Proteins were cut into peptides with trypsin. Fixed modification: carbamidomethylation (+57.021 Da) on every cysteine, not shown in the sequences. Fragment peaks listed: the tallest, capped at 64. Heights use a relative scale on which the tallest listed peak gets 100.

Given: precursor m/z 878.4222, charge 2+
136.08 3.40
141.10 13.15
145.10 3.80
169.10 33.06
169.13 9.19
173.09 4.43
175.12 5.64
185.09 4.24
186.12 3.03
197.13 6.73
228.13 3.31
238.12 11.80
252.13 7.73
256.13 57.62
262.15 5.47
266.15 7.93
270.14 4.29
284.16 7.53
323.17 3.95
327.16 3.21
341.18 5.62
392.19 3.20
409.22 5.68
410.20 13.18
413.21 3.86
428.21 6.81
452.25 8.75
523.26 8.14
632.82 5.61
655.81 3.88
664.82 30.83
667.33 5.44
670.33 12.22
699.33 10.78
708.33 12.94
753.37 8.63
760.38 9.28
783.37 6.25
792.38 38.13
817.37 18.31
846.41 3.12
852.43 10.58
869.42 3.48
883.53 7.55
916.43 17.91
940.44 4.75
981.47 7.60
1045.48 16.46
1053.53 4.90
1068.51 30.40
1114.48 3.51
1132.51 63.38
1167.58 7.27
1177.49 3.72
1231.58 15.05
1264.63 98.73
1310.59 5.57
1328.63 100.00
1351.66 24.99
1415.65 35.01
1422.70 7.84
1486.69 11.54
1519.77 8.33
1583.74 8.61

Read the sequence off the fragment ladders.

The precursor m/z of 878.4222 at charge 2+ translates to a neutral mass of 1754.830 Da.

y series, read from the C-terminus, beginning at water plus a proton (19.018):
y1 175.12: +156.10 = R
y2 262.15: +87.03 = S
y3 409.22: +147.07 = F
y4 523.26: +114.04 = N
y5 670.33: +147.07 = F
y6 817.37: +147.04 = M(+15.99)
y7 916.43: +99.06 = V
y8 1045.48: +129.05 = E
y9 1132.51: +87.03 = S
y10 1231.58: +99.07 = V
y11 1328.63: +97.05 = P
y12 1415.65: +87.02 = S
y13 1486.69: +71.04 = A
y14 1583.74: +97.05 = P
From the final y ion to the full peptide (MH+): 172.10 = maybe A + T; order not shown

b-ion ladder, read starting at the N-terminus, from a single proton (1.007):
b2 173.09: +172.08 = maybe A + T; order not shown
b3 270.14: +97.05 = P
b4 341.18: +71.04 = A
b5 428.21: +87.03 = S

Reading, N- to C-terminus: [gap 172.08]PASPVSEVM[Oxidation]FNFSR (unresolved stretches are given as masses).

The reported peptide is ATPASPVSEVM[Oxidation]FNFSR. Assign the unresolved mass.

172.08 = AT (calculated 172.085)
Calculated mass 1754.830 Da; observed 1754.830 Da.

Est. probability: 99%
Peak annotations:
y1: 175.12
y2: 262.15
y3: 409.22
y4: 523.26
y5: 670.33
y6: 817.37
y7: 916.43
y8: 1045.48
y9: 1132.51
y10: 1231.58
y11: 1328.63
y11 2+: 664.82
y12: 1415.65
y12 2+: 708.33
y13: 1486.69
y14: 1583.74
y14 2+: 792.38
b2: 173.09
b3: 270.14
b4: 341.18
b5: 428.21
y3-NH3: 392.19
y6-CH4SO: 753.37
y7-CH4SO: 852.43
y8-CH4SO: 981.47
y10-CH4SO: 1167.58
y11-CH4SO: 1264.63
y11-CH4SO 2+: 632.82
y11-H2O 2+: 655.81
y12-CH4SO: 1351.66
y12-H2O 2+: 699.33
y13-CH4SO: 1422.70
y14-CH4SO 2+: 760.38
y14-H2O 2+: 783.37
b3-H2O: 252.13
b4-H2O: 323.17
b5-H2O: 410.20
b11-H2O: 1068.51
a2: 145.10
precursor-H2O 2+: 869.42
int. PA-CO: 141.10
int. PA: 169.10
int. PV-CO: 169.13
int. SP: 185.09
int. PV: 197.13
int. PAS-H2O: 238.12
int. PAS: 256.13
int. SPV-H2O: 266.15
int. SPV: 284.16
int. PVSE: 413.21
int. PASPV: 452.25